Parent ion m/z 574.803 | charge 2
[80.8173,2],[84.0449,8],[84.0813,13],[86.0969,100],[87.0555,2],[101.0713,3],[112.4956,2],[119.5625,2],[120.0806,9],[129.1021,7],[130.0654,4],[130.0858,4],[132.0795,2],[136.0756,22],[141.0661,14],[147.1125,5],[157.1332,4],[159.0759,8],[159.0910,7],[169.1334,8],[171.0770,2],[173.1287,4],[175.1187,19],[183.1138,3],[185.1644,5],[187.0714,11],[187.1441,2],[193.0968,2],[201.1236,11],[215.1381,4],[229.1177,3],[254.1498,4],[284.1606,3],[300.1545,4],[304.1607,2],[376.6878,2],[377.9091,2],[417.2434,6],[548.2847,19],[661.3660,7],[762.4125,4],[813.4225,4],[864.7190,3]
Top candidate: ADLSTLMIER [very strong]
PTMs: none
Calculated mass: 1147.5907 Da
Share of listed intensity explained: 61%
Cleavages seen: 8 of 9
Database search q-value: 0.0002
Source protein: Thioredoxin reductase (trxB, A0A0B6AAU2)
Neutral mass: 1147.591 Da
Residues whose order the peaks leave open: A1-D2
Identified fragments: y(1) at 175.1187, y(2) at 304.1607, y(3) at 417.2434, y(4) at 548.2847, y(5) at 661.3660, y(6) at 762.4125, b(2) at 187.0714, b(3) at 300.1545, a(2) at 159.0759, internal LS-CO at 173.1287, internal LS-H2O at 183.1138, internal TL-CO at 187.1441, internal LS at 201.1236, internal TL at 215.1381, internal DL at 229.1177, imm. E-H2O at 84.0449, imm. L/I at 86.0969

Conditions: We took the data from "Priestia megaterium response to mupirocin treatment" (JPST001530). The biological source of the sample is Priestia megaterium NBRC 15308 = ATCC 14581. Conditions of this sample: strain: NBRC 15308 (ATCC 14581). Enzyme used for proteolysis: trypsin. Measurements were performed with Q Exactive as the instrument.